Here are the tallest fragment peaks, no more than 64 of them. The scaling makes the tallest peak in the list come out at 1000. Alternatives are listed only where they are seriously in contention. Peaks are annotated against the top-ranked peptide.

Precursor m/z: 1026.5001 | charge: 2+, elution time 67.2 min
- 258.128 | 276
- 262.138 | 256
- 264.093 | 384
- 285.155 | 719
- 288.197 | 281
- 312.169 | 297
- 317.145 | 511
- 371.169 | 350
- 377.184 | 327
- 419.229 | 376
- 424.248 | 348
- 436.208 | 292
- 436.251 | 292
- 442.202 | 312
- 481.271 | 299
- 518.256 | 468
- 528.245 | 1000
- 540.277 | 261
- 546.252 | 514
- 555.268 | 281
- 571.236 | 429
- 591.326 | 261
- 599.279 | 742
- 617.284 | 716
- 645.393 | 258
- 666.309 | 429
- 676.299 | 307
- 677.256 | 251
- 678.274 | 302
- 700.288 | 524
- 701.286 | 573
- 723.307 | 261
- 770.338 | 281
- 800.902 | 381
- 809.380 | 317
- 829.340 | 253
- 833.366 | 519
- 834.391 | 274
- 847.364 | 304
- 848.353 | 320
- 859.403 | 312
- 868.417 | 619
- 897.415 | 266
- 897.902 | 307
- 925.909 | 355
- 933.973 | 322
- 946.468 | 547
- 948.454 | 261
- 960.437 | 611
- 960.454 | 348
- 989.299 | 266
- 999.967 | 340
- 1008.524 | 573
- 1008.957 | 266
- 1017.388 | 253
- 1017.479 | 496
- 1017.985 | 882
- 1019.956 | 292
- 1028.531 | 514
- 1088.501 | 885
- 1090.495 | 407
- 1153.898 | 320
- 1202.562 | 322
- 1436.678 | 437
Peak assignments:
m/z 317.145: b4+
m/z 419.229: int(ASFL)
m/z 518.256: a6+
m/z 528.245: b6-H2O+
m/z 546.252: b6+
m/z 599.279: b7-H2O+
m/z 617.284: b7+
m/z 666.309: y11-NH3++
m/z 700.288: y6+
m/z 809.380: y14-NH3++
m/z 829.340: y7-H2O+
m/z 847.364: y7+
m/z 859.403: y15-H2O++
m/z 868.417: y15++
m/z 946.468: b10-H2O+
m/z 960.437: y8+
m/z 1017.479: precursor-H2O++
m/z 1017.985: precursor-H2O++ 13C
m/z 1088.501: y9+
Putative peptide: GTTGTQASFLQLFEGDDHK
ID confidence: 90%
Calculated mass: 2050.9596 Da | Mass error: +12.7 ppm | Share of listed intensity explained: 41% | Bond coverage: 7 of 18 | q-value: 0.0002 | Protein match: Adenylosuccinate lyase (ADSL, P30566) | Protein positions: 200-218 | Species: Homo sapiens | Order not fixed by the main ion series: G1-G4, T5-Q6, S8-L10, E14-K19

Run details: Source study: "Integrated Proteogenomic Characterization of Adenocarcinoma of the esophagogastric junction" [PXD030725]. The analysed material came from Homo sapiens. Cleavage enzyme: trypsin. Spectra from autoflex.